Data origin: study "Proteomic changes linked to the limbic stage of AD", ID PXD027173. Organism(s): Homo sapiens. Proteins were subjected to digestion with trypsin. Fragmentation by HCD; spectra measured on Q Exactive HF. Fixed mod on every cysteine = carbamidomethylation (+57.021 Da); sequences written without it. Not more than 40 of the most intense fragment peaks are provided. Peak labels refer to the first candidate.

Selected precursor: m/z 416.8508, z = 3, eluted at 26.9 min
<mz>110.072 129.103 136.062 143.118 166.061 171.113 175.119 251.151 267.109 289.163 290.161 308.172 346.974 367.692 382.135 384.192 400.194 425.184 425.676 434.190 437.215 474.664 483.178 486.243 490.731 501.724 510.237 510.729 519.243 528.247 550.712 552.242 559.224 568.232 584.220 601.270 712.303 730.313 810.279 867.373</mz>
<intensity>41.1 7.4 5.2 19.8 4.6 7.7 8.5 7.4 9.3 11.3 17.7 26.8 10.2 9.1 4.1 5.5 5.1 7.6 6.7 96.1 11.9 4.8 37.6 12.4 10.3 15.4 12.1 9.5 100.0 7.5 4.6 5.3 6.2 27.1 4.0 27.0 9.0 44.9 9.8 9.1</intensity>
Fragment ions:
y1+	175.119
y2+	289.163
y4+	584.220
y7++	483.178
y9++	568.232
b2+	171.113
y3-NH3+	400.194
y4-H3PO4+	486.243
y5-H3PO4+	601.270
y6-H3PO4+	730.313
y6-H2O+	810.279
y7-H3PO4+	867.373
y7-H3PO4++	434.190
y7-NH3++	474.664
y8-H3PO4++	490.731
y9-H3PO4++	519.243
y9-H2O++	559.224
a2+	143.118
precursor-H3PO4+++	384.192
int IH	251.151
int HE	267.109
int GIH	308.172
int HED	382.135
int GIHE	437.215
imm(H)	110.072
Hits:
  LGIHEDS(ph)QNR 99%
Modified residues: phosphorylation on S7
Molecular formula: C47H78N17O21P
Error: +0.8 ppm
Bonds covered: 6 of 9
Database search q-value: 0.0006
Protein match: Heat shock protein HSP 90-alpha (HSP90AA1, P07900)
Organism: Homo sapiens
Measured neutral mass: 1247.531 Da
Residues the ladder does not order: H4-D6, S7-Q8